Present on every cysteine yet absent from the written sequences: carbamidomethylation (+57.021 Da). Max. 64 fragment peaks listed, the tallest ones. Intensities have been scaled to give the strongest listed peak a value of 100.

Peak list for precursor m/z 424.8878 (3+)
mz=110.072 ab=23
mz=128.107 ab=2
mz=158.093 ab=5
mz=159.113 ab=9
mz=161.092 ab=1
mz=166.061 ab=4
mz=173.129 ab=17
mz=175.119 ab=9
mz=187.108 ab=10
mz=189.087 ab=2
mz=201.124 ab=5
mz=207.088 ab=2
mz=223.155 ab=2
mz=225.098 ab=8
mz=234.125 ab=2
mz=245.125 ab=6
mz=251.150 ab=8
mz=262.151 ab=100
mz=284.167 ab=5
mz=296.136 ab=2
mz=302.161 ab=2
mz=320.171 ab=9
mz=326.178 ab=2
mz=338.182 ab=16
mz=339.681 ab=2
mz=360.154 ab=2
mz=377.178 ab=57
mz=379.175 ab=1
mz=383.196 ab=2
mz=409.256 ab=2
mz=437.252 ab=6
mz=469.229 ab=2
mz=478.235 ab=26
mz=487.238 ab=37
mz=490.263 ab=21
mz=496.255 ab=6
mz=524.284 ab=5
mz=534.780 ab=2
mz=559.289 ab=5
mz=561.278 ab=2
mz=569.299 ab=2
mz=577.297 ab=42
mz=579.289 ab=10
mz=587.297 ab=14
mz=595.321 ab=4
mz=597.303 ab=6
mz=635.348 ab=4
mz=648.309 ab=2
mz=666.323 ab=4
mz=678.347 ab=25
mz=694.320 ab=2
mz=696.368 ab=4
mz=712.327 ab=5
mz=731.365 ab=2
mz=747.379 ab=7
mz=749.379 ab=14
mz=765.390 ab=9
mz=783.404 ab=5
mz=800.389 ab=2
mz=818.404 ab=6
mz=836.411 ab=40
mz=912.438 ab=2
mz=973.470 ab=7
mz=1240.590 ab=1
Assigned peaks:
  175.119 y(1)+ +R
  262.151 y(2)+ +S
  377.178 y(3)+ +D
  490.263 y(4)+ +L
  577.297 y(5)+ +S
  678.347 y(6)+ +T
  749.379 y(7)+ +A
  836.411 y(8)+ +S
  973.470 y(9)+ +H
  487.238 y(9)++
  587.297 y(11)++ +SI
  187.108 b(2)+ +VS
  437.252 b(4)+ +IH
  524.284 b(5)+ +S
  595.321 b(6)+ +A
  696.368 b(7)+ +T
  783.404 b(8)+ +S
  158.093 y(1)-NH3+
  245.125 y(2)-NH3+
  360.154 y(3)-NH3+
  559.289 y(5)-H2O+
  731.365 y(7)-H2O+
  818.404 y(8)-H2O+
  478.235 y(9)-H2O++
  534.780 y(10)-H2O++
  339.681 b(7)-H2O++
  765.390 b(8)-H2O+
  383.196 b(8)-H2O++
  159.113 a(2)+
  409.256 a(4)+
  161.092 int(TS-CO)
  173.129 int(SI-CO)
  189.087 int(TS)
  201.124 int(SI)
  207.088 int(HS-H2O)
  223.155 int(IH-CO)
  225.098 int(HS)
  251.150 int(IH)
  296.136 int(HSA)
  320.171 int(SIH-H2O)
  338.182 int(SIH)
  110.072 imm. H
Assignment: VSIHSATSLDSR
How sure: very strong
Not ruled out: none
Mods: none
Precursor error: -4.2 ppm
Bonds covered: 11 of 11
Organism: Homo sapiens
Precursor neutral mass: 1271.642 Da
Order taken from the database: none

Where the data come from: Sample from Homo sapiens. Fragmentation | HCD.